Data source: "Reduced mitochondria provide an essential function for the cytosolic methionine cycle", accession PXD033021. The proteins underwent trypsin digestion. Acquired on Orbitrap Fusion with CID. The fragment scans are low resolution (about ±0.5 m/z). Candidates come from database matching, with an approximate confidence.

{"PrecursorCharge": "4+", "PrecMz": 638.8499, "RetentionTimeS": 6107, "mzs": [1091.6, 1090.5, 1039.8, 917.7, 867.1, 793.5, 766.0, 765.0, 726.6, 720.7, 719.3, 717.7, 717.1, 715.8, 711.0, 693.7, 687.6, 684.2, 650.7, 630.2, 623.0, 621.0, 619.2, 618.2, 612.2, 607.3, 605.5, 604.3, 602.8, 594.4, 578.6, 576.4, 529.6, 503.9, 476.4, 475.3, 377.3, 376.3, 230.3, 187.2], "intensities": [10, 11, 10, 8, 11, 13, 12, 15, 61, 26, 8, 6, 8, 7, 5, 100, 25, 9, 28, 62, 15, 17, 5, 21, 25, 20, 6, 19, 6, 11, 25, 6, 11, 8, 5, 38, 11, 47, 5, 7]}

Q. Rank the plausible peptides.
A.
1. (+229.16)-C(+57.02)ILHLRPYFVGM(+15.99)TDEVK(+229.16) | confident, 99%

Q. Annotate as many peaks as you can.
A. 376.3 y1 | 475.3 y2 | 476.4 y2+i | 529.6 b11(3+) | 578.6 b12(3+) | 604.3 y3 | 605.5 y3+i | 612.2 b13(3+) | 650.7 b14(3+) | 684.2 y15(3+) | 693.7 b15(3+) | 717.7 y10(2+) | 719.3 y4 | 726.6 b16(3+) | 765.0 b10(2+) | 793.5 b11(2+) | 867.1 b12(2+) | 917.7 b13(2+) | 1039.8 b15(2+)

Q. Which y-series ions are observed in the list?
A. y1, y2, y3, y4, y10 and y15.

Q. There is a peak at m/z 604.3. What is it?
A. m/z 604.3 = y3; the last 3 residues (EVK), charge 1+.

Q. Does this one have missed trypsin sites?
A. No.

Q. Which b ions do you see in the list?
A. b10, b11, b12, b13, b14, b15 and b16.